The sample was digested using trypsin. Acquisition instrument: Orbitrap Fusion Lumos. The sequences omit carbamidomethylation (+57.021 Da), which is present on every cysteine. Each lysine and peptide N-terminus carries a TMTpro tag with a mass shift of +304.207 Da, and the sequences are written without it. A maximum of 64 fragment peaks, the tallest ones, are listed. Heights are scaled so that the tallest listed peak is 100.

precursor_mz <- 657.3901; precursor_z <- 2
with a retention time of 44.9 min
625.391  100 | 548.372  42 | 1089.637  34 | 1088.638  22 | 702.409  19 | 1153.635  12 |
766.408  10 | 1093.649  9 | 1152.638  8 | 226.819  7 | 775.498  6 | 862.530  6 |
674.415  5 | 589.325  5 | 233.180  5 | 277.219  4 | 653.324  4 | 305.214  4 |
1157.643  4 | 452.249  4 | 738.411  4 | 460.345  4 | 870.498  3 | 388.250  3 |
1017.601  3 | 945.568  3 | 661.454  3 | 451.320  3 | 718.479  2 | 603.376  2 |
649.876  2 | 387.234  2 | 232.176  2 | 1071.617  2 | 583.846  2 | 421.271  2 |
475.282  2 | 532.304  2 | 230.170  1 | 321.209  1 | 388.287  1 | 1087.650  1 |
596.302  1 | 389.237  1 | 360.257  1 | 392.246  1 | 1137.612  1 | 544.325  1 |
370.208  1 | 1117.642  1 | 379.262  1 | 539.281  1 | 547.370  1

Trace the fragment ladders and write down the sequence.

From precursor m/z 657.3901 and charge 2+, the neutral mass comes to 1312.766 Da.

Reading the y ions from the C-terminus, with water plus a proton (19.018) as the start:
y1 451.320: +432.302 = K(+304.21)
y2 548.372: +97.052 = P
y3 661.454: +113.082 = L/I
y4 718.479: +57.025 = G
y5 775.498: +57.019 = G
y6 862.530: +87.032 = S
What is left from the last y ion to MH+: 451.24 = M(+15.99) with the terminal +304.21

b-ion series, N-terminus onward, starting at 1.007 (a proton):
b1 452.249: +451.242 = M(+15.99) with the terminal +304.21
b2 539.281: +87.032 = S
b3 596.302: +57.021 = G
b4 653.324: +57.022 = G
b5 766.408: +113.084 = L/I
The whole peptide (MH+ - H2O) lies 529.35 above the last b ion, matching possibly K(+304.21) + P (order not shown)

Peptide match M(+15.99)SGGLPK; calc. mass 1312.767 Da. These steps cannot tell L from I.

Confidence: confident, 99%
Labelled peaks:
* 625.391 = prec-CH4SO++
* 548.372 = y2
* 702.409 = b5-CH4SO
* 766.408 = b5
* 775.498 = y5
* 862.530 = y6
* 589.325 = b4-CH4SO
* 653.324 = b4
* 305.214 = tag ion
* 452.249 = b1
* 738.411 = a5
* 388.250 = y5++
* 661.454 = y3
* 451.320 = y1
* 718.479 = y4
* 475.282 = b2-CH4SO
* 532.304 = b3-CH4SO
* 596.302 = b3
* 539.281 = b2